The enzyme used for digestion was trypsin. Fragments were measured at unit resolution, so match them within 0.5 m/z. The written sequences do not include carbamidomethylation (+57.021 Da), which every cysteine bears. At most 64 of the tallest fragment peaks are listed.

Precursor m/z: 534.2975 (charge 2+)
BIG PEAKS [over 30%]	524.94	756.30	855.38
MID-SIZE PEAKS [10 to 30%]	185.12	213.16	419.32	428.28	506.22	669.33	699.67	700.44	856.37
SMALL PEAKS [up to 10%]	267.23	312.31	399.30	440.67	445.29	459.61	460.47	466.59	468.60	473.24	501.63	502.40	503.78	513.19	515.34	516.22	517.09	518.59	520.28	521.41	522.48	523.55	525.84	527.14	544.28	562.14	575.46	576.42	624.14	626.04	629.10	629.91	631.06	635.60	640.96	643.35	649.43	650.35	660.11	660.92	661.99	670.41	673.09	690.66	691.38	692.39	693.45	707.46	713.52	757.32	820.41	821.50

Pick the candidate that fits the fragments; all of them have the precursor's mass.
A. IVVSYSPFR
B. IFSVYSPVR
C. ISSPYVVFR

(A)

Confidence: near certain, 99%
Annotated peaks:
419.32	y3+
506.22	y4+
669.33	y5+
756.30	y6+
855.38	y7+
428.28	y7++
213.16	b2+
312.31	b3+
399.30	b4+
562.14	b5+
649.43	b6+
544.28	b5-H2O+
185.12	a2+
524.94	p-H2O++
650.35	b6+ isotope
670.41	y5+ isotope
757.32	y6+ isotope
856.37	y7+ isotope